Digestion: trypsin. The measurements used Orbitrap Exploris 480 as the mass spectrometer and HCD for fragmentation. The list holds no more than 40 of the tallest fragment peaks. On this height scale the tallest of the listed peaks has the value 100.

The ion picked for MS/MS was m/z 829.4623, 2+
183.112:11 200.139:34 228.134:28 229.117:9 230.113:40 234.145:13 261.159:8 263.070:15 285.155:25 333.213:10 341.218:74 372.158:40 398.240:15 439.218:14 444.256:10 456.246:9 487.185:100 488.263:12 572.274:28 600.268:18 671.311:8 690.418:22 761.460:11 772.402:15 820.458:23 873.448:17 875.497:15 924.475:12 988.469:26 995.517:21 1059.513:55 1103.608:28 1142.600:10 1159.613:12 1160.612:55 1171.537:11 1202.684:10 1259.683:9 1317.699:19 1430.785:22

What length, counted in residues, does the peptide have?
Peptide length = 15 residues.

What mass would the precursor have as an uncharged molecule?
The m/z less the proton mass (1.00728), all multiplied by 2, is 1656.910 Da.

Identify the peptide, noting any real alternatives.
QVIDVDLNAPFIVSK
Certainty: 99%

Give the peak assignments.
a2 200.139; b2 228.134; y2 234.145; y3 333.213; b3 341.218; b4-17 439.218; b4 456.246; y6 690.418; y7 761.460; precursor-18^2 820.458; y8 875.497; y10 1103.608; y11 1202.684; y12 1317.699; y13 1430.785

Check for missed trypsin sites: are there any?
None.